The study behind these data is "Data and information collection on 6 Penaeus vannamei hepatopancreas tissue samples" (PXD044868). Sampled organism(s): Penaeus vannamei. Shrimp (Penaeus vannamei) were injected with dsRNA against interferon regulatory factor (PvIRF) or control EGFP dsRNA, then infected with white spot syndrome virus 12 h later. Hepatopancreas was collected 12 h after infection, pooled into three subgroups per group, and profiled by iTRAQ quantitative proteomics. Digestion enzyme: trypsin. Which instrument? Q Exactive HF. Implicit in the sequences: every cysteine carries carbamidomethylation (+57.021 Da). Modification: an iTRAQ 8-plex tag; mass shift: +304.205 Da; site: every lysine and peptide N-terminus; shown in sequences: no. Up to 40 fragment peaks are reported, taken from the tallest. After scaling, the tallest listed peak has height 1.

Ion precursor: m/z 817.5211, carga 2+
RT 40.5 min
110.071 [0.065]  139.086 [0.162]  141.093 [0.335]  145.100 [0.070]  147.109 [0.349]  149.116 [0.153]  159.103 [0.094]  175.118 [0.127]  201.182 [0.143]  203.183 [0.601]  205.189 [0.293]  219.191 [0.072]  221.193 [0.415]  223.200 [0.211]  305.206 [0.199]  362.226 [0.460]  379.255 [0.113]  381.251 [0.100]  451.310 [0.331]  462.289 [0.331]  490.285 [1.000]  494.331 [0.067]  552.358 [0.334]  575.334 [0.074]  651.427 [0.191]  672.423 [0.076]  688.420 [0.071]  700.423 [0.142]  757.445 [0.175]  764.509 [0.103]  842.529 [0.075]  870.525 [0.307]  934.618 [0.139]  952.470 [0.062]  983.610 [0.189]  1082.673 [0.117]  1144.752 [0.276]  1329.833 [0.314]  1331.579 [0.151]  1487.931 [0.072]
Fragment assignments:
b2: 490.285
b1: 362.226
y2: 552.358
y1: 451.310
a2: 462.289
b6: 870.525
y8: 1144.752
y3: 651.427
b7: 983.610
b5: 757.445
b4: 700.423
y6: 934.618
b8: 1082.673
y4: 764.509
a4: 672.423
a6: 842.529
PIGLI internal: 494.331
Peptide: GQPIGLIVTK
ID confidence: secure
Elemental formula: C61[13C]14H132N18[15N]2O19
Monoisotopic mass: 1633.0388 Da
Error: -6.8 ppm
Share of listed intensity explained: 50%
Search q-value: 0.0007
Measured neutral mass: 1633.028 Da